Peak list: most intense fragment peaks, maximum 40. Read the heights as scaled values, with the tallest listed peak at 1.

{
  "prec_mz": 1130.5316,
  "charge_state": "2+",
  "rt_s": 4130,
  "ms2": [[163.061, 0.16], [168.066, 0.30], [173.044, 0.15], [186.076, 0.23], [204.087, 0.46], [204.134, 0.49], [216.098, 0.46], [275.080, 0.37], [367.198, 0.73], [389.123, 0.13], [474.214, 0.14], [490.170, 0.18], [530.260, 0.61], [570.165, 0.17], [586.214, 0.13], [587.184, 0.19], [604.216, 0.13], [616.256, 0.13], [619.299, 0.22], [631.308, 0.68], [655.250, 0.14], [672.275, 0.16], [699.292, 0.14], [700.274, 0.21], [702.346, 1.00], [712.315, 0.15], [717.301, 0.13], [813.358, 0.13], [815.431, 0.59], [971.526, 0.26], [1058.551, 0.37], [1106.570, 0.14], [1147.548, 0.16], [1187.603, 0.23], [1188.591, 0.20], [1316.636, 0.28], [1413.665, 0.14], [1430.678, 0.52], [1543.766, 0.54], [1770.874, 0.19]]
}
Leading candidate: NTNC[+57.0215]GGILNEESGVIATYYGK, probability 0.99
Mods: carbamidomethylation on C4
Formula: C96H150N26O35S
Calculated monoisotopic mass: 2259.0478 Da
Precursor error: +0.4 ppm
Matched intensity: 73%
Bond coverage: 15 of 20
Neutral mass: 2259.049 Da
Fragment matches: 204.134 y2 | 216.098 b2 | 275.080 int(NC[+57.0215]) | 367.198 y3 | 389.123 int(NC[+57.0215]GG) | 490.170 b4 | 530.260 y4 | 587.184 b6-NH3 | 604.216 b6 | 631.308 y5 | 699.292 b7-H2O | 700.274 b7-NH3 | 702.346 y6 | 717.301 b7 | 813.358 b8-NH3 | 815.431 y7 | 971.526 y9 | 1058.551 y10 | 1187.603 y11 | 1316.636 y12 | 1413.665 y13-NH3 | 1430.678 y13 | 1543.766 y14

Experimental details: Sample source (organism): Ovis aries. Proteolysis was carried out with trypsin. Measured on Q Exactive Plus.